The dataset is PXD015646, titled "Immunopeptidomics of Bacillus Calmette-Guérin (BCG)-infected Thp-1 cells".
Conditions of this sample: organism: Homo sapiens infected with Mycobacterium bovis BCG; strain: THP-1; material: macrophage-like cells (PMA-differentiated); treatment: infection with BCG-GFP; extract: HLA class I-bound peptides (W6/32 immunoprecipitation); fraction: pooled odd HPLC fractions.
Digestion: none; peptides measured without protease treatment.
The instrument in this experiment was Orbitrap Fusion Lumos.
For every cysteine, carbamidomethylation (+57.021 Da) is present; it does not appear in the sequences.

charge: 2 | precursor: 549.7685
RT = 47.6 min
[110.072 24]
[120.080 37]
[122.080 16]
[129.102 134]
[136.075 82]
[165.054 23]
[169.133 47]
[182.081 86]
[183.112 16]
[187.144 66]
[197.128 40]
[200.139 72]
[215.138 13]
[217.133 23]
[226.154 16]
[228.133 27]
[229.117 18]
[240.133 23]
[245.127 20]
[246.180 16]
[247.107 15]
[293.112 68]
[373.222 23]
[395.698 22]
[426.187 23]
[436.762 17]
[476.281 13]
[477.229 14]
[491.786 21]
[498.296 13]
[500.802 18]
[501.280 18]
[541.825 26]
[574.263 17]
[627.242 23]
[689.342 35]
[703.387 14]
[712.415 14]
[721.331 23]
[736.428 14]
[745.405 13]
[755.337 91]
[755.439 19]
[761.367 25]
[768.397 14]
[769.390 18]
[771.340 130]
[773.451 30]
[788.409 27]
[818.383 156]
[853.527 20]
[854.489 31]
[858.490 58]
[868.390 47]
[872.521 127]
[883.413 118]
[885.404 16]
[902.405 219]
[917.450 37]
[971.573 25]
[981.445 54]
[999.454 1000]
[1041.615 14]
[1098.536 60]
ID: VPFKQGMEY, 0.99
Calculated monoisotopic mass: 1097.5216 Da
Precursor mass error: +0.8 ppm
Backbone bonds with an ion: 6 of 8
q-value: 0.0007
Protein match: Acylamino-acid-releasing enzyme (APEH, P13798)
Residues whose order the peaks leave open: Q5-M7
Assignments: 120.08 (imm. F); 136.08 (imm. Y); 169.13 (a2+); 182.08 (y1+); 197.13 (b2+); 217.13 (internal-PF-CO); 228.13 (b4-NH3++); 245.13 (internal-PF); 293.11 (y2-H2O+); 373.22 (internal-PFK); 501.28 (internal-PFKQ); 627.24 (y5+); 689.34 (internal-PFKQGM); 755.34 (y6+); 788.41 (b7+); 902.41 (y7+); 917.45 (b8+); 981.45 (y8-H2O+); 999.45 (y8+)
Probably mixed in: KILEELQKV (2+), giving 246.18 (y2+); 745.41 (y6+); 854.49 (b7+); 858.49 (y7+); 971.57 (y8+)